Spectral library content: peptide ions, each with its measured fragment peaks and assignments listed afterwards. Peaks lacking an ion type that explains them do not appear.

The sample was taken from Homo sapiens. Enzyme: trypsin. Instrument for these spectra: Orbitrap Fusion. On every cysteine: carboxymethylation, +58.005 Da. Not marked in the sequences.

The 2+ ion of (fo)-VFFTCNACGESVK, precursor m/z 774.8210
-----
120.0808 = 100 <immonium F>
128.0712 = 9 <b1>
129.1030 = 7 <y1-H2O>
130.0862 = 7 <y1-NH3>
147.1139 = 12 <y1>
275.1394 = 22 <b2>
333.2175 = 10 <y3>
422.2082 = 14 <b3>
505.2443 = 12 <b4-H2O>
680.2954 = 14 <y6>
751.3387 = 8 <y7>
865.3723 = 11 <y8>
1026.3932 = 35 <y9>
1127.4407 = 28 <y10>
1274.4982 = 8 <y11>
-----
Est. probability: 0.85

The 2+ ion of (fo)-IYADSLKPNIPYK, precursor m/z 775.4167
-----
129.1025 = 27 <y1-H2O>
130.0865 = 9 <y1-NH3>
136.0760 = 65 <immonium Y>
147.1132 = 27 <y1>
212.1036 = 8 <internal PN>
233.1294 = 16 <internal PY-CO>
256.0945 = 4 <internal ADS-H2O>
261.1246 = 16 <internal PY>
274.1034 = 5 <internal ADS>
277.1559 = 5 <a2>
305.1515 = 62 <b2>
310.1784 = 19 <y2>
325.1894 = 10 <internal PNI>
350.1370 = 12 <internal YAD>
376.1896 = 38 <b3>
389.2234 = 7 <y3-H2O>
407.2323 = 100 <y3>
453.2862 = 26 <internal LKPN>
473.2087 = 10 <b4-H2O>
491.2181 = 21 <b4>
520.3139 = 5 <y4>
521.3154 = 7 <y9-H2O++>
530.3160 = 10 <y9++>
560.2414 = 29 <b5-H2O>
578.2502 = 20 <b5>
587.8326 = 8 <y10++>
623.3522 = 10 <y11++>
673.3248 = 14 <b6-H2O>
704.8763 = 5 <y12++>
731.4158 = 68 <y6>
766.4118 = 8 <precursor-H2O++>
859.5118 = 29 <y7>
972.5941 = 10 <y8>
1030.5251 = 11 <b9>
1059.6257 = 14 <y9>
1115.6099 = 10 <a10>
1125.5942 = 6 <b10-H2O>
1143.6116 = 17 <b10>
1174.6600 = 19 <y10>
1227.6824 = 4 <y11-H2O>
1245.6909 = 8 <y11>
1246.7008 = 8 <y11 13C>
-----
Est. probability: 0.90

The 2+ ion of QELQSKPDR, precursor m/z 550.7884
-----
175.1194 = 49 <y1>
213.0874 = 6 <internal PD>
230.1147 = 10 <a2>
240.0981 = 14 <b2-H2O>
241.0826 = 5 <b2-NH3>
242.1515 = 7 <internal LQ>
258.1091 = 19 <b2>
353.1885 = 6 <b3-H2O>
354.1701 = 8 <b3-NH3>
365.6981 = 6 <y6++>
371.1959 = 9 <b3>
387.2018 = 47 <y3>
422.2390 = 13 <y7++>
515.2966 = 12 <y4>
541.7874 = 81 <precursor-H2O++>
542.2841 = 100 <precursor-NH3++>
602.3306 = 34 <y5>
712.3672 = 6 <y6-H2O>
713.3673 = 7 <y6-NH3>
730.3882 = 30 <y6>
843.4729 = 25 <y7>
972.5212 = 8 <y8>
-----
Est. probability: 0.99